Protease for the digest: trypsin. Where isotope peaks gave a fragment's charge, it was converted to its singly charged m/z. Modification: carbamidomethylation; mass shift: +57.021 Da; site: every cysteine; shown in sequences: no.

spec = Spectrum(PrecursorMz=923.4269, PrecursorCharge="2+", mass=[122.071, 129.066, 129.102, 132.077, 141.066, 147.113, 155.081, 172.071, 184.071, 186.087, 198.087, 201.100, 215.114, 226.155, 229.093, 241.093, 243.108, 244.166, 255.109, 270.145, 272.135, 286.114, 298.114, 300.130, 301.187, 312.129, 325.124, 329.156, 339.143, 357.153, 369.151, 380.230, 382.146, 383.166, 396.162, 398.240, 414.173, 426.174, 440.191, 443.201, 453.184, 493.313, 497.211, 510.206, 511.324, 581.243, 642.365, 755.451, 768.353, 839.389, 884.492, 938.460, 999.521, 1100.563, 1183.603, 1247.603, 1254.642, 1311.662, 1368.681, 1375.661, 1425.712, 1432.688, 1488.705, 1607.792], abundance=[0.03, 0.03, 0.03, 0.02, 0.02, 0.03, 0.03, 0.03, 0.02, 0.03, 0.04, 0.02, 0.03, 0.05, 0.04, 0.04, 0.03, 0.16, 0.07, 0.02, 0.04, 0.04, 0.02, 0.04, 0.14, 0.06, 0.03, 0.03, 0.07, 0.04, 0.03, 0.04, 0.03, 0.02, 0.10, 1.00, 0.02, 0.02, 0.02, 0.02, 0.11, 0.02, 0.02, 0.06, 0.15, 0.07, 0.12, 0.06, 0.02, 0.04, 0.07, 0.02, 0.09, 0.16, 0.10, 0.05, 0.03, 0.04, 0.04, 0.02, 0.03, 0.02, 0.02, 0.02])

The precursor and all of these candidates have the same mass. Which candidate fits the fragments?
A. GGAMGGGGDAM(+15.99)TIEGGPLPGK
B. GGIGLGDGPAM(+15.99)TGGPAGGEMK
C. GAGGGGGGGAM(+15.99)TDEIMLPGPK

Answer C: GAGGGGGGGAM(+15.99)TDEIMLPGPK.

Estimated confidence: 99%
Fragment assignments:
147.113 y_1 +K
244.166 y_2 +P
301.187 y_3 +G
398.240 y_4 +P
511.324 y_5 +L
642.365 y_6 +M
755.451 y_7 +I
884.492 y_8 +E
999.521 y_9 +D
1100.563 y_10 +T
1247.603 y_11 +M(+15.99)
1375.661 y_13 +GA
1432.688 y_14 +G
129.066 b_2 +GA
186.087 b_3 +G
243.108 b_4 +G
300.130 b_5 +G
357.153 b_6 +G
414.173 b_7 +G
129.102 y_1-H2O
226.155 y_2-H2O
380.230 y_4-H2O
1183.603 y_11-CH4SO
1254.642 y_12-CH4SO
1311.662 y_13-CH4SO
1368.681 y_14-CH4SO
1425.712 y_15-CH4SO
339.143 b_6-H2O
396.162 b_7-H2O
453.184 b_8-H2O
510.206 b_9-H2O
581.243 b_10-H2O
215.114 a_4
272.135 a_5
329.156 a_6
155.081 internal PG
172.071 internal GGG
229.093 internal GGGG